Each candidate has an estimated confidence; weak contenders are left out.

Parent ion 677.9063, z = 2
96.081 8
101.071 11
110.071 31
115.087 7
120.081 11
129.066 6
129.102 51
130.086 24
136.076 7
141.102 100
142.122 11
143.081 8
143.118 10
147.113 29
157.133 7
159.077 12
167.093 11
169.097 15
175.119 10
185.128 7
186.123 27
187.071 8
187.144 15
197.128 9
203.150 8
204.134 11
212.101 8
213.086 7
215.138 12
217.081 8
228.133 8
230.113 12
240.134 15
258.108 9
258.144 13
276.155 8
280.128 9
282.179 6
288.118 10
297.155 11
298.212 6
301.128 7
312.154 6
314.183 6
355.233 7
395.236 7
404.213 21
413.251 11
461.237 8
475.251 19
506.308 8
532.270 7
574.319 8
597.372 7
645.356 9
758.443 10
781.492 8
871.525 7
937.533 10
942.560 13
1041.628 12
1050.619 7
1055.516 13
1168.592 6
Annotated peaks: 147.113 -> y1, 276.155 -> y2, 404.213 -> y4, 475.251 -> y5, 574.319 -> y6, 645.356 -> y7, 758.443 -> y8, 871.525 -> y9, 942.560 -> y10, 1041.628 -> y11, 186.123 -> b1, 314.183 -> b2, 413.251 -> b3, 597.372 -> b5, 781.492 -> b7, 129.102 -> y1-H2O, 130.086 -> y1-NH3, 258.144 -> y2-H2O, 297.155 -> b2-NH3, 395.236 -> b3-H2O, 228.133 -> internal-VAG, 258.108 -> internal-GAE, 298.212 -> internal-AIL, 355.233 -> internal-LAVA, 101.071 -> immonium Q
Likeliest peptide: [Carbamidomethyl]-KQVAILAVAGAEK
Confidence: 80%
Other contenders: K[Carbamidomethyl]QVAILAVAGAEK (10%)
Protein's organism: Escherichia coli

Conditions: The sample comes from Escherichia coli. Peptides were produced with trypsin as the protease. Data were collected with HCD fragmentation on Q Exactive.